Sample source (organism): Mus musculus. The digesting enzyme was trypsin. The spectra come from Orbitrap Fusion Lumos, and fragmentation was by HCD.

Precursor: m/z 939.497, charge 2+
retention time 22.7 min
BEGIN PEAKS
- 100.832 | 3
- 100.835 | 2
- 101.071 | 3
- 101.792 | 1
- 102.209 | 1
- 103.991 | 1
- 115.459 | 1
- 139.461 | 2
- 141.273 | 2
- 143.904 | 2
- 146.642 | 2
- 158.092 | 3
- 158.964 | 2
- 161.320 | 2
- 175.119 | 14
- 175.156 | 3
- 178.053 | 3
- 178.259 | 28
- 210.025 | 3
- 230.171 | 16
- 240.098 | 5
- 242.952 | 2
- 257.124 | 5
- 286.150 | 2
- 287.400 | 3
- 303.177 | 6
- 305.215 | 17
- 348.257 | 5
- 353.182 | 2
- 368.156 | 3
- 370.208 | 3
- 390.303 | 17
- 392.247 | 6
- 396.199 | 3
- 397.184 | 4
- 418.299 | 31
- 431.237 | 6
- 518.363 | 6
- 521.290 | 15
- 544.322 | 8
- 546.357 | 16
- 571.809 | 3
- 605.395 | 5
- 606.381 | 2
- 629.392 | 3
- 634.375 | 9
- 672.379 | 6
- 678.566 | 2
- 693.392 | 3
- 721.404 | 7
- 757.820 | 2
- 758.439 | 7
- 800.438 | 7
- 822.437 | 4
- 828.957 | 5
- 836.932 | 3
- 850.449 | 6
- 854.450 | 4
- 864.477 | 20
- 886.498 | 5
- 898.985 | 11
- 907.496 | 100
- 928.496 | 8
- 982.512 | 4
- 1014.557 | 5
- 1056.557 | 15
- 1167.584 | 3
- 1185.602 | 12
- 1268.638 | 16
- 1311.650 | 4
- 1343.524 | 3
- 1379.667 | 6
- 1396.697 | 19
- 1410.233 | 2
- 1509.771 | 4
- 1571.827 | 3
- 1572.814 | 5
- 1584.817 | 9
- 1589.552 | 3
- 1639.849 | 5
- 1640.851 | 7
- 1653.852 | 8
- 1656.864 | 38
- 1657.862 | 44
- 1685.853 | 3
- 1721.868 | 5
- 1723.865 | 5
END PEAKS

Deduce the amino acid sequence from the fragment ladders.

The precursor has m/z 939.497 and charge 2+, which gives a neutral mass of 1876.979 Da.

y-ion series, C-terminus onward, starting at 19.018 (water plus a proton):
y1 175.119: +156.101 = R
y2 303.177: +128.058 = Q
y3 431.237: +128.060 = Q
y4 544.322: +113.085 = L/I
y5 672.379: +128.057 = Q
y6 800.438: +128.059 = Q
y7 928.496: +128.058 = Q
y8 1056.557: +128.061 = Q
y9 1185.602: +129.045 = E
Subtract the last y ion from the whole peptide (MH+): 692.38 = an unassigned stretch

b series read N-terminus first; origin at a proton (1.007):
b1 418.299: +417.292 = L/I with the terminal +304.21
b2 546.357: +128.058 = Q
b3 693.392: +147.035 = M(+15.99)
b4 822.437: +129.045 = E

Spectrum assigned to [+304.2071]-LQM[+15.9949]EQQQQLQQR (calc. 1876.975 Da). Telling L from I takes more than these masses.

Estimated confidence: 0.99
Assigned peaks: imm(Q) (101.07); y1-17 (158.09); y1 (175.12); y2-17 (286.15); y2 (303.18); whole tag (305.22); int(QQL) (370.21); a1 (390.30); b1 (418.30); y3 (431.24); a2 (518.36); y4 (544.32); b2 (546.36); b3-64 (629.39); y5 (672.38); b3 (693.39); b4-64 (758.44); y6 (800.44); b4 (822.44); b5-64 (886.50); prec-64^2 (907.50); y7 (928.50); b6-64 (1014.56); y8 (1056.56); y9-18 (1167.58); y9 (1185.60); y10-64 (1268.64); y11-64 (1396.70); b11-18 (1685.85)